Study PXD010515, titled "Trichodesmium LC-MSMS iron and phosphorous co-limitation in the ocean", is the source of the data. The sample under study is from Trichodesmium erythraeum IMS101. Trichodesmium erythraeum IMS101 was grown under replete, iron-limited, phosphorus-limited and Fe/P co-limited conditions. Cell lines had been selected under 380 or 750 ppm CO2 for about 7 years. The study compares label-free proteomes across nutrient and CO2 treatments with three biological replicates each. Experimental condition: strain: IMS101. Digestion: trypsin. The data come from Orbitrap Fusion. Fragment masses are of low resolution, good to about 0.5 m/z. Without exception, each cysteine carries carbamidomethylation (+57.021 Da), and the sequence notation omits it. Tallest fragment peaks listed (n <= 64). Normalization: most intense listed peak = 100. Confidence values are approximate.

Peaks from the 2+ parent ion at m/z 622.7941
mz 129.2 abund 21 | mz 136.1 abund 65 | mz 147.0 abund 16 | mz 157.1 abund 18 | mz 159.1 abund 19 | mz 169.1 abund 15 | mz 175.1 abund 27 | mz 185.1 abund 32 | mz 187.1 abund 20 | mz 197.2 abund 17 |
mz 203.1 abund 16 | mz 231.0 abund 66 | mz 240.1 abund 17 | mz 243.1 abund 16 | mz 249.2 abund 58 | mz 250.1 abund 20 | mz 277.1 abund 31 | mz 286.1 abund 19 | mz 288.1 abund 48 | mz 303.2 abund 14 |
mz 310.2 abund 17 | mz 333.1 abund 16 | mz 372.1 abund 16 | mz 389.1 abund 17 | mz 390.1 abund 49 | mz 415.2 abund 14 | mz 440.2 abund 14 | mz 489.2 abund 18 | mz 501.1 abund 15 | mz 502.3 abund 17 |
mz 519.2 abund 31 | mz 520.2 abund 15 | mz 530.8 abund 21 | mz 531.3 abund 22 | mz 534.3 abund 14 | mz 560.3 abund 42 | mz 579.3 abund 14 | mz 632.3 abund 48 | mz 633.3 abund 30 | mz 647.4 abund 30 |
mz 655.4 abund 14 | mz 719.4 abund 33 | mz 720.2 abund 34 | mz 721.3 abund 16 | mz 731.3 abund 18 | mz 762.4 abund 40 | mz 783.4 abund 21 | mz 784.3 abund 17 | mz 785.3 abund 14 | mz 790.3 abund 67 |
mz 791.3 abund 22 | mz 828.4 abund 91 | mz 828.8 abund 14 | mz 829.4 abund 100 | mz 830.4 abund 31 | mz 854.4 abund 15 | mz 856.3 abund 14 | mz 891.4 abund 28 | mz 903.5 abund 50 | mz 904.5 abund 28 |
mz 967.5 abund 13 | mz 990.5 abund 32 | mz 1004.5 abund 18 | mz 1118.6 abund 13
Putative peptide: DDGEPVLEGWK
Estimated confidence: 99%
Elemental formula: C55H81N13O20; Calculated monoisotopic mass: 1243.5721 Da; Precursor mass error: +1.3 ppm; Share of listed intensity explained: 26%; Backbone bonds with an ion: 9 of 10; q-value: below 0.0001; Protein: Peptidase S8 and S53, subtilisin, kexin, sedolisin (Tery_0117, Q11A60); Protein's organism: Trichodesmium erythraeum
Annotated peaks:
147.0 → y1
159.1 → immonium W
203.1 → a2
231.0 → b2
288.1 → b3
333.1 → y2
372.1 → y3-H2O
389.1 → a4
390.1 → y3
519.2 → y4
632.3 → y5
731.3 → y6
828.4 → y7